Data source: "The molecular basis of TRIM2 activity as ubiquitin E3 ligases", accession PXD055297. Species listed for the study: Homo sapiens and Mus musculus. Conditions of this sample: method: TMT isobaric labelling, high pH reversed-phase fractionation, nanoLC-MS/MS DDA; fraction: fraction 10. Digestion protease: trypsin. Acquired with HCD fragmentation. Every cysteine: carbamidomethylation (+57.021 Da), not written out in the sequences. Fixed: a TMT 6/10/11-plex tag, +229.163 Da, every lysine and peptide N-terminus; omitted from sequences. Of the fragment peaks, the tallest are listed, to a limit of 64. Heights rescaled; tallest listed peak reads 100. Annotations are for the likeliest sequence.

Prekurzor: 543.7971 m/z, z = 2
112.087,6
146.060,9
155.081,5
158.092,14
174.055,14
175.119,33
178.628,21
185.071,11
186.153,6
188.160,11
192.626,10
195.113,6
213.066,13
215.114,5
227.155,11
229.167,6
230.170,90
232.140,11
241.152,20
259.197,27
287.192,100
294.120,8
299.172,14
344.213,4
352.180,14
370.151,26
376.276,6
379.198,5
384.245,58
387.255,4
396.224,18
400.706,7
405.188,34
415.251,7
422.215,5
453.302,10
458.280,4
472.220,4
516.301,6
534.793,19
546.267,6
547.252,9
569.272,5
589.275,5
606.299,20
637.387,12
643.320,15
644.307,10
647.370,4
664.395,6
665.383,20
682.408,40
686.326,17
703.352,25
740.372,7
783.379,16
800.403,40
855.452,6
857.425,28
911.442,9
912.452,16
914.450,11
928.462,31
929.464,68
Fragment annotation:
  112.087 imm R-17
  158.092 y1-17
  175.119 y1
  195.113 int(PP)
  215.114 y2-17
  230.170 cleaved tag
  232.140 y2
  259.197 a1
  287.192 b1
  352.180 y6^2
  379.198 int(PPPS)
  384.245 b2
  400.706 y7^2
  405.188 y3-17
  422.215 y3
  453.302 a3
  472.220 int(PPSW[Trp->Kynurenin])
  534.793 prec-18^2
  569.272 int(PPPSW[Trp->Kynurenin])
  589.275 y5-17
  606.299 y5
  637.387 a5
  647.370 b5-18
  665.383 b5
  686.326 y6-17
  703.352 y6
  783.379 y7-17
  800.403 y7
  855.452 b6
Peptide: GPPPSW[Trp->Kynurenin]GR
Chance of being right: 0.90
PTMs: oxidation to kynurenine on W6; Molecular formula: C46[13C]4H76N13[15N]O13; Error: -2.2 ppm; Matched intensity: 56%; Cleavages seen: 6 of 7; Source protein: Serine/arginine-rich splicing factor 3 (SRSF3, P84103); Residues: 91-98; Order not fixed by the main ion series: P4-S5